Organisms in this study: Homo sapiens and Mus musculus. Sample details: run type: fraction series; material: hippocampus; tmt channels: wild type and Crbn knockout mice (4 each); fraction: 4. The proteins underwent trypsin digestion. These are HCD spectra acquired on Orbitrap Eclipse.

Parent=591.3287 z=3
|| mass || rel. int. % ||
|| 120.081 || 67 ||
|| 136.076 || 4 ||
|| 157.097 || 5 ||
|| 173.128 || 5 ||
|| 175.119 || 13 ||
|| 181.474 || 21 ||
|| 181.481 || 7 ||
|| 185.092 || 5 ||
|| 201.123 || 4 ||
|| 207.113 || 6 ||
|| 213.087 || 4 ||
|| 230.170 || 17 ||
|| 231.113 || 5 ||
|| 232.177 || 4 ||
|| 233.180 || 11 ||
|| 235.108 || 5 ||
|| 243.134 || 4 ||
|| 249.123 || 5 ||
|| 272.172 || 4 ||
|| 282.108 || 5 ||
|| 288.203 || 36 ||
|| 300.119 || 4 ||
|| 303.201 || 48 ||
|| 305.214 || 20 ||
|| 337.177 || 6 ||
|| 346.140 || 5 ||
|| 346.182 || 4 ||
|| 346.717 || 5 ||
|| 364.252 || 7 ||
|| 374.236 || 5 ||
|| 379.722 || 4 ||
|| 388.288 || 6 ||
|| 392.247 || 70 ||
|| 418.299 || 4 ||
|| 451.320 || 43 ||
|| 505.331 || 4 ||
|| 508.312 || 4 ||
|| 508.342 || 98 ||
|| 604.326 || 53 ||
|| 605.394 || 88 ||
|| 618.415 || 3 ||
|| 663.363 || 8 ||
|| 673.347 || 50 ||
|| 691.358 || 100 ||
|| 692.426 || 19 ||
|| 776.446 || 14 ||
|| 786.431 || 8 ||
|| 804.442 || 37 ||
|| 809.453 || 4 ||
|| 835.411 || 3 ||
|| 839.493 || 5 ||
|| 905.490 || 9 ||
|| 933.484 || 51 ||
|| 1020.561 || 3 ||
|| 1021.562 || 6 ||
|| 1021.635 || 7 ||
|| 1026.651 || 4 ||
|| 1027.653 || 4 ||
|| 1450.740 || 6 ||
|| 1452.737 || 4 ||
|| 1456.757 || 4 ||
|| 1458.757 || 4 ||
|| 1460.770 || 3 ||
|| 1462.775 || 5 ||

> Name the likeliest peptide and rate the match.
(tmtpro)-SPDSLEFSPGK(tmtpro) (prob. 99%)

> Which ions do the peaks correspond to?
451.320 → y1 +K(tmtpro)
508.342 → y2 +G
605.394 → y3 +P
303.201 → y3(2+)
692.426 → y4 +S
346.717 → y4(2+)
839.493 → y5 +F
392.247 → b1 +(tmtpro)-S
604.326 → b3 +PD
691.358 → b4 +S
804.442 → b5 +L
933.484 → b6 +E
673.347 → b4-H2O
786.431 → b5-H2O
364.252 → a1
663.363 → a4
776.446 → a5
905.490 → a6
157.097 → internal-SP-CO
173.128 → internal-SL-CO
185.092 → internal-SP
201.123 → internal-SL
207.113 → internal-FS-CO
213.087 → internal-PD
235.108 → internal-FS
243.134 → internal-LE
282.108 → internal-PDS-H2O
300.119 → internal-PDS
120.081 → imm F
305.214 → tag ion

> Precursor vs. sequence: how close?
That is an error of -0.4 ppm, since the calculated m/z is 591.3289.

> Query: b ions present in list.
b1, b3, b4, b5 and b6.

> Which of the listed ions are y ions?
y1, y2, y3, y4 and y5.

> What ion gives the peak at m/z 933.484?
It is b6 at m/z 933.484: the first 6 residues (SPDSLE), charge 1+.